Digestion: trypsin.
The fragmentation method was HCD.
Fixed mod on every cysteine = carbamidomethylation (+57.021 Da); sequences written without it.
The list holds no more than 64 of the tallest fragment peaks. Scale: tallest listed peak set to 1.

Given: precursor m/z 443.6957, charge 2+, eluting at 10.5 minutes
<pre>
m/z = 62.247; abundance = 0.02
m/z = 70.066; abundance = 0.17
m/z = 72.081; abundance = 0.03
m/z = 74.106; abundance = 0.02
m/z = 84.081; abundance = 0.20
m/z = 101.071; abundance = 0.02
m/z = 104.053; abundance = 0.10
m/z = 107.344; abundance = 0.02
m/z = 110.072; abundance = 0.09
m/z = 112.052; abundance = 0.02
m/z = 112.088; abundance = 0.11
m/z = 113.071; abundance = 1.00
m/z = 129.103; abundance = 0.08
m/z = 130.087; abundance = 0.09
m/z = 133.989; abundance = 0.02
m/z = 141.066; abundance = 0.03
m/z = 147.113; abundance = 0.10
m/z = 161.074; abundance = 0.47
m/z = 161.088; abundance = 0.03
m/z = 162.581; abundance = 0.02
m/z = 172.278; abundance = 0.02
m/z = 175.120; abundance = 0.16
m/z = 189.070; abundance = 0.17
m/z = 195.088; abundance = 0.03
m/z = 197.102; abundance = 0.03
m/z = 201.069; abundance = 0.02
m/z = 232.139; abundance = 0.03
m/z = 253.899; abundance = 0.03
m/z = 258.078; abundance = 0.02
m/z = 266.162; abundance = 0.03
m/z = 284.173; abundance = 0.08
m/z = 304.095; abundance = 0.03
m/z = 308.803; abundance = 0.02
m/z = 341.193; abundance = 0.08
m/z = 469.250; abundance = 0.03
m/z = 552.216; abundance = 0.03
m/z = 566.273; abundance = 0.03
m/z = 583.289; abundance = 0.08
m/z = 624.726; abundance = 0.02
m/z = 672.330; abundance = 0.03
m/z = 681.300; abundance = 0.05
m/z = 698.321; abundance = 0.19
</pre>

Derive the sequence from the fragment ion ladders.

Precursor at m/z 443.6957 and 2+, hence neutral mass 885.377 Da.

Here is the y series, read from the C-terminus and starting from water plus a proton (19.018):
y1 147.113: +128.095 = K
y2 284.173: +137.060 = H
y3 341.193: +57.020 = G
y4 469.250: +128.057 = Q
y5 583.289: +114.039 = N
y6 698.321: +115.032 = D
The whole peptide (MH+) lies 188.06 above the last y ion, matching a gap that may be G + M, or S + T (this step gives no order)

b ladder (N-terminus first), start = proton (1.007):
b2 189.070: +188.063 = a gap that may be G + M, or S + T (this step gives no order)
b3 304.095: +115.025 = D

The steps fix {188.063}DNQGHK, where a mass stands for residues that they leave open.

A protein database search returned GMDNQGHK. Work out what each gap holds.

Gap 188.063 -> GM (188.062)
Peptide mass: 885.376 Da (calculated).

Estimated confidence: almost certain
Ion assignments: {"a2+": 161.074, "immonium K-NH3": 84.081, "y6+": 698.321, "b2+": 189.070, "immonium M": 104.053, "y1+": 147.113, "immonium H": 110.072, "y1-NH3+": 130.087, "y2+": 284.173, "y3+": 341.193, "y1-H2O+": 129.103, "y5+": 583.289, "y6-NH3+": 681.300, "int GH": 195.088, "y4+": 469.250, "y2-H2O+": 266.162, "y5-NH3+": 566.273, "b3+": 304.095, "immonium Q": 101.071}